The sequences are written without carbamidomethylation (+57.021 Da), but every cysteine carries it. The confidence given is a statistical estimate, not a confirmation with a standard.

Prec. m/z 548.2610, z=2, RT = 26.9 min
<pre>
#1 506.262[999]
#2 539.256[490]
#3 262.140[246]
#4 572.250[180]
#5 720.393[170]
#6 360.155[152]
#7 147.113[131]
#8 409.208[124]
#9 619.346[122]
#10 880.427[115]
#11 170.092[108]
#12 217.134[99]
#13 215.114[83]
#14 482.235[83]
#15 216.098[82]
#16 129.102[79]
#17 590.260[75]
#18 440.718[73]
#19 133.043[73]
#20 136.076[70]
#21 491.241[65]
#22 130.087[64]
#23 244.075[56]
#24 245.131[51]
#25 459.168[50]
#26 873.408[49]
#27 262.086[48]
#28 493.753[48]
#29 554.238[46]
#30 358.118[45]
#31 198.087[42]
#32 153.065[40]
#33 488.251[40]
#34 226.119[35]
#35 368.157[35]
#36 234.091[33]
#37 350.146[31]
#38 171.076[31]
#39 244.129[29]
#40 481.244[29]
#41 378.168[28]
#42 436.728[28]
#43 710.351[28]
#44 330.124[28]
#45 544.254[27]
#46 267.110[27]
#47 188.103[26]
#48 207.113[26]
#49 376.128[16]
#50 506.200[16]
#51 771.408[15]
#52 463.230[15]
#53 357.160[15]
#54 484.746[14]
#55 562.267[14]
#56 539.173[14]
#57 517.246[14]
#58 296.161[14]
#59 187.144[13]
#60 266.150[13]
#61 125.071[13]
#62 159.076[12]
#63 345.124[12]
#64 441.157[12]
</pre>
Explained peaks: 147.113: y1, 262.140: y2, 409.208: y3, 506.262: y4, 619.346: y5, 720.393: y6, 880.427: y7, 440.718: y7²⁺, 491.241: y8²⁺, 216.098: b3, 376.128: b4, 590.260: b6, 129.102: y1-H2O, 130.087: y1-NH3, 244.129: y2-H2O, 488.251: y4-H2O, 482.235: y8-H2O²⁺, 198.087: b3-H2O, 358.118: b4-H2O, 459.168: b5-H2O, 572.250: b6-H2O, 188.103: a3, 562.267: a6, 539.256: precursor-H2O²⁺, 159.076: internal-GT, 217.134: internal-PF-CO, 234.091: internal-TC-CO, 244.075: internal-TC-H2O, 245.131: internal-PF, 262.086: internal-TC, 360.155: internal-PFD, 133.043: C(cam) immonium
Sequence: GGTCTIPFDK
Confidence in the match: confident, 99%
Modifications: only the fixed ones | Chemical formula: C47H74N12O16S | Precursor mass error: +0.7 ppm | Matched intensity: 80% | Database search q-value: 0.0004 | Source protein: Uncharacterized protein (DDB_G0267828, Q55G46) | Species: Dictyostelium discoideum | Order not shown by the fragments: none

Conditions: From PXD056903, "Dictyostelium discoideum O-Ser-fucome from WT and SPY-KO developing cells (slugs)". The sample derives from Dictyostelium discoideum. Experimental condition: strain: AX3; genotype: wild type; treatment: immunoprecipitation with anti-O-Ser-fucose antibody; extract: anti-FOS immunoprecipitate. The proteins underwent trypsin digestion. Recorded with HCD fragmentation (instrument: Q Exactive Plus).